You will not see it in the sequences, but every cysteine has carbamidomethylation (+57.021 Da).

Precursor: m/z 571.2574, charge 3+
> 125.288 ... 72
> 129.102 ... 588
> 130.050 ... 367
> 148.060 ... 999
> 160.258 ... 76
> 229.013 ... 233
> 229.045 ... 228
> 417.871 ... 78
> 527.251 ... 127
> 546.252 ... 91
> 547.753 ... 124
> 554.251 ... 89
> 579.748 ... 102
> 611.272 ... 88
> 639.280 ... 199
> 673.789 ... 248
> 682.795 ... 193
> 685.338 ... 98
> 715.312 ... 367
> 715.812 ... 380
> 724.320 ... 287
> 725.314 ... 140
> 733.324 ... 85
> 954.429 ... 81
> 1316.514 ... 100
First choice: KSYSCQVTHEGSTVE [probable, 90%]
Mods: only the fixed ones
Chemical formula: C70H110N20O28S
Calculated monoisotopic mass: 1710.7519 Da
Cleavages seen: 6 of 14
Protein match: Immunoglobulin lambda constant 3 (IGLC3, P0DOY3)
Explained peaks: 130.05 [y1-H2O]; 148.06 [y1]; 546.25 [b9++]; 639.28 [b11++]; 673.79 [b12-H2O++]; 682.80 [b12++]; 724.32 [b13-H2O++]; 733.32 [b13++]; 954.43 [b8]

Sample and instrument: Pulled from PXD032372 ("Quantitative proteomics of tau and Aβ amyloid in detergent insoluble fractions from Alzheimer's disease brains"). The biological source of the sample is Homo sapiens. Recorded for this sample: material: frontal cortex; clinical group: Alzheimer's disease. The proteins were cleaved with Lys-N. The peptide ions were fragmented by HCD; the mass spectrometer was Orbitrap Eclipse.